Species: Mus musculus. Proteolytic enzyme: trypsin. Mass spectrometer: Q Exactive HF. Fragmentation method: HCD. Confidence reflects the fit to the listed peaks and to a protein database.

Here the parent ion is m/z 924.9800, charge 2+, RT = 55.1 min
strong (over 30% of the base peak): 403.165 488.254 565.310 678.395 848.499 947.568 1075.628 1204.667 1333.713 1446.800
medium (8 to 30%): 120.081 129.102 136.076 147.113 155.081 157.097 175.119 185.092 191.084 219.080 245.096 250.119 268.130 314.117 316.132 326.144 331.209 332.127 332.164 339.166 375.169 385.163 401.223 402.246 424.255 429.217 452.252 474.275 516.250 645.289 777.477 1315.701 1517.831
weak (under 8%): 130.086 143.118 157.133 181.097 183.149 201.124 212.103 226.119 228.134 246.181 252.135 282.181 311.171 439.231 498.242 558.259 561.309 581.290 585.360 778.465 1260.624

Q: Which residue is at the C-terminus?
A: That is arginine (R).

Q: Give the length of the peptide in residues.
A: Its length is 17 residues.

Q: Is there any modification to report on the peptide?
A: Yes, the following: oxidation on M3.

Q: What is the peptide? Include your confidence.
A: SPM(ox)AIEEQVAVIYAGVR
Certainty: 0.99
Also possible: none close

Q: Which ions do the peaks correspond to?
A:
ion	m/z
imm Y	136.076
a2	157.097
y1	175.119
b2	185.092
int(M(ox)A-CO)	191.084
int(M(ox)A)	219.080
int(QV)	228.134
int(PM(ox))	245.096
b3-CH4SO	268.130
b3-H2O	314.117
int(PM(ox)A)	316.132
y3	331.209
b3	332.127
int(M(ox)AI)	332.164
b4-CH4SO	339.166
a4	375.169
y4	402.246
b4	403.165
int(PM(ox)AI)	429.217
b5-CH4SO	452.252
a5	488.254
b5-H2O	498.242
b5	516.250
int(PM(ox)AIE)	558.259
y5	565.310
b6-CH4SO	581.290
b6	645.289
y6	678.395
y8	848.499
y9	947.568
y10	1075.628
y11	1204.667
y12-H2O	1315.701
y12	1333.713
y13	1446.800
y14	1517.831